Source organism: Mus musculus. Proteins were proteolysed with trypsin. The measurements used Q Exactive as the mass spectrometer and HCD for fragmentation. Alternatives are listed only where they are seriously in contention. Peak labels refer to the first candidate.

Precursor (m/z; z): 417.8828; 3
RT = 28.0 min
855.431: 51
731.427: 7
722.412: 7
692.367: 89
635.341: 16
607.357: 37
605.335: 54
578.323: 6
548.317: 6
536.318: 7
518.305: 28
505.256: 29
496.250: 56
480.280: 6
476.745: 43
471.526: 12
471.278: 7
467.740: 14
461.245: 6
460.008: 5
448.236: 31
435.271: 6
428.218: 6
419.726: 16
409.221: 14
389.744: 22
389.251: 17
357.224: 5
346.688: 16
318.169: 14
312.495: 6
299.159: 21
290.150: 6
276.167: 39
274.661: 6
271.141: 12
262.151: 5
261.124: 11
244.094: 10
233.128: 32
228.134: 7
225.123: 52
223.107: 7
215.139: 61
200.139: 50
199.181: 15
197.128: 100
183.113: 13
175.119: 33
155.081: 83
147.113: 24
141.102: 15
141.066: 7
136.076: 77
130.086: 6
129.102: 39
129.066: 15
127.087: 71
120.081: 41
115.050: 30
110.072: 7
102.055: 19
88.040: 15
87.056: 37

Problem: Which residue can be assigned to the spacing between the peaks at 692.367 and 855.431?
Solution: The residue matching the gap of 163.064 is tyrosine (Y), residue mass 163.063.

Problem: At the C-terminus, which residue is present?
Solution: That is arginine (R).

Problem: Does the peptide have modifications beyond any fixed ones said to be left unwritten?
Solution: Yes. To report: a diglycine remnant of ubiquitin on K8.

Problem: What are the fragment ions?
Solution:
ion	m/z
a1	102.055
internal GP-CO	127.087
imm(Y)	136.076
internal GP	155.081
y1	175.119
a2	215.139
b2-H2O	225.123
internal PY-CO	233.128
internal PY	261.124
y2	276.167
y5++	346.688
y6++	428.218
y7-H2O++	467.740
y7++	476.745
y8-H2O++	496.250
y8++	505.256
y3	518.305
y4	605.335
y5	692.367
y6	855.431

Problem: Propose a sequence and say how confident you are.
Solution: ELGPYSSK[GG]TR
Confidence: 0.99

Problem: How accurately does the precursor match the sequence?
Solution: The computed m/z is 417.8824; the error is therefore +0.8 ppm.